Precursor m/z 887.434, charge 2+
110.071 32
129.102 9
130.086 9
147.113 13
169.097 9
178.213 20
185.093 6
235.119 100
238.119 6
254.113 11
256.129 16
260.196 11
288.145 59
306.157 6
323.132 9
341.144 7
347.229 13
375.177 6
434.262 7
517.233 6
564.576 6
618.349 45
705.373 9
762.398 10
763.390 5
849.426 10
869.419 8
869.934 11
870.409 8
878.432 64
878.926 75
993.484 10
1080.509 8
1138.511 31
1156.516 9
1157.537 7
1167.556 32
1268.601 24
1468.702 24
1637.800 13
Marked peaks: y1 147.11, y2 260.20, y3 347.23, y4 434.26, y6 618.35, y7 705.37, y8 762.40, y9 849.43, y11 993.48, y12 1080.51, y13 1167.56, y14 1268.60, y16 1468.70, b2 235.12, b3 306.16, b13 1156.52, y1-H2O 129.10, y1-NH3 130.09, b3-H2O 288.15, b4-H2O 375.18, b13-H2O 1138.51, prec-H2O++ 878.43, prec-NH3++ 878.93, internal-PA 169.10, internal-SP 185.09, internal-PAS-H2O 238.12, internal-PAS 256.13, imm(H) 110.07
Best match: HPASLTSSGSSGSPSSSIK
Confidence: very strong
Alternative assignments: none found
Modified residues: none
Chemical formula: C72H120N22O30
Matched intensity: 85%
Backbone bonds with an ion: 14 of 18
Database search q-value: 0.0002
Measured neutral mass: 1772.853 Da

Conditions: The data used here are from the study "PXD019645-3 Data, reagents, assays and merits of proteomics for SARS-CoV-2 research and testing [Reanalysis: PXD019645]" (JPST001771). Recorded for this sample: material: cells. Protease for the digest: trypsin. Spectra from Orbitrap Fusion Lumos.